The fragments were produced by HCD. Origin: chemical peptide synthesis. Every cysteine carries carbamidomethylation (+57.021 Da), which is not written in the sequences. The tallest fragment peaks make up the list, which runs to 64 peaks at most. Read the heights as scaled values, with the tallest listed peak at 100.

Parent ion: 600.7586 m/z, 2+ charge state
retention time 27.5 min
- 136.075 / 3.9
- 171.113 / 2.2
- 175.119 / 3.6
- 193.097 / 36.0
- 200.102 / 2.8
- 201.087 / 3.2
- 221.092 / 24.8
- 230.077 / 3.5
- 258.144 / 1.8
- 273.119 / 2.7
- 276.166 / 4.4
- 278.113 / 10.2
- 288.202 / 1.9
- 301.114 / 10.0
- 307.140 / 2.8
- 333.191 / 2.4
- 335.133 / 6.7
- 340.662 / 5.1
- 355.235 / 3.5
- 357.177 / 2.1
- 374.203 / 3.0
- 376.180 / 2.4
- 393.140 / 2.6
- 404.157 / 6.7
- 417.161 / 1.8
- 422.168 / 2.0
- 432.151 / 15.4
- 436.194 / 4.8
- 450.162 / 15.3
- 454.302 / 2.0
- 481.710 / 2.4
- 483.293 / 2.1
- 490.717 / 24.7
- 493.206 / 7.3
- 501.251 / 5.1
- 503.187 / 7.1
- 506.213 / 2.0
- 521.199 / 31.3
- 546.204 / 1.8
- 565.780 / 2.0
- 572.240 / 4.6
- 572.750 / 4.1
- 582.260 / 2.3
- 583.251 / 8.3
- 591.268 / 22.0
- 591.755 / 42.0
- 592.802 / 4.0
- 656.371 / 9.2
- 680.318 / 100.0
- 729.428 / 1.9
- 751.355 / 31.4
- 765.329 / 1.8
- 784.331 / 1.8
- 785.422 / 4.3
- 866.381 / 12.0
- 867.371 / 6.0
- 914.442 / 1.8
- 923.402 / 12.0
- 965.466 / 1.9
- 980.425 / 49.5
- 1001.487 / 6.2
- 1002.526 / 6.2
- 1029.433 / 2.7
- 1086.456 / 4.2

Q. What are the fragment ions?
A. [(175.119, "y1+ +R"), (276.166, "y2+ +T"), (436.194, "y3+ +C"), (680.318, "y5+ +PF"), (340.662, "y5++"), (751.355, "y6+ +A"), (376.180, "y6++"), (866.381, "y7+ +D"), (923.402, "y8+ +G"), (980.425, "y9+ +G"), (490.717, "y9++"), (221.092, "b2+ +GY"), (278.113, "b3+ +G"), (335.133, "b4+ +G"), (450.162, "b5+ +D"), (521.199, "b6+ +A"), (481.710, "y9-H2O++"), (432.151, "b5-H2O+"), (503.187, "b6-H2O+"), (193.097, "a2+"), (307.140, "a4+"), (422.168, "a5+"), (493.206, "a6+"), (591.755, "precursor-H2O++"), (230.077, "int GGD"), (301.114, "int GGDA"), (393.140, "int YGGD"), (136.075, "immonium Y")]

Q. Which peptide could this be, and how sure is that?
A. GYGGDAPFCTR
Confidence: 99%

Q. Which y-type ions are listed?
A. y1, y2, y3, y5, y6, y7, y8 and y9.

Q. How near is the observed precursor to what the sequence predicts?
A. The theoretical value, m/z 600.7588, yields a relative error of -0.3 ppm.